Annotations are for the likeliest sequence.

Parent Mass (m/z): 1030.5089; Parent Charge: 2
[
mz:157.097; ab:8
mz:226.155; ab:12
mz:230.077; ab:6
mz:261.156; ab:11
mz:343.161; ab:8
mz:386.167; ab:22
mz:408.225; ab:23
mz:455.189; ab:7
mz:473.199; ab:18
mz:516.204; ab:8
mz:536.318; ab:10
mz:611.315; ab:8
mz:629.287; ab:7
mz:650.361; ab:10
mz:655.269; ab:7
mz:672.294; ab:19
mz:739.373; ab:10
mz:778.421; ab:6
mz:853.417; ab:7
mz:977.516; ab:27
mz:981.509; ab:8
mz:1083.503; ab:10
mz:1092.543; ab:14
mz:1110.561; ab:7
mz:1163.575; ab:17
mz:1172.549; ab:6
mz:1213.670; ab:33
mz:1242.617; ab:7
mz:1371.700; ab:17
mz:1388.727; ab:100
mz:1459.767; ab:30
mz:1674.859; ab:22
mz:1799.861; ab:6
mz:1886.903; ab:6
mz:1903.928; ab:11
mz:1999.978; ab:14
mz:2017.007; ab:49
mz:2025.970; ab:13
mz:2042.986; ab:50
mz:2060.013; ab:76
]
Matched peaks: [(261.16, "y2"), (408.23, "y3"), (536.32, "y4"), (650.36, "y5"), (778.42, "y6"), (977.52, "y8"), (1092.54, "y9"), (1163.58, "y10"), (1388.73, "y12"), (1459.77, "y13"), (1674.86, "y15"), (1903.93, "y17"), (157.10, "b1"), (386.17, "b3"), (473.20, "b4"), (672.29, "b6"), (1083.50, "b10"), (1799.86, "b16"), (1371.70, "y12-NH3"), (1886.90, "y17-NH3"), (455.19, "b4-H2O"), (655.27, "b6-NH3"), (2060.01, "prec"), (226.16, "internal PK"), (230.08, "internal ND"), (611.32, "internal PKADAQ")]
Call: (carb)-LNDSQAPKADAQQNKFNK
Certainty: very likely, 90%
Modified residues: carbamylation on the N-terminus
Elemental formula: C86H138N28O31
Calculated monoisotopic mass: 2059.0083 Da
Mass error: -2.4 ppm
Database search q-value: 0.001
From protein: Immunoglobulin G-binding protein A (spa, P38507)

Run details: The specimen is from Saccharomyces cerevisiae. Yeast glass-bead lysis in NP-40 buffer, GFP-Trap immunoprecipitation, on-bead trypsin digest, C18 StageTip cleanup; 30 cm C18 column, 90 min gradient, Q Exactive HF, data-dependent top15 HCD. The proteins were cleaved with trypsin. The instrument used was Q Exactive HF. Peaks come from MaxQuant's processed lists, in which most multiply charged fragments are given as 1+.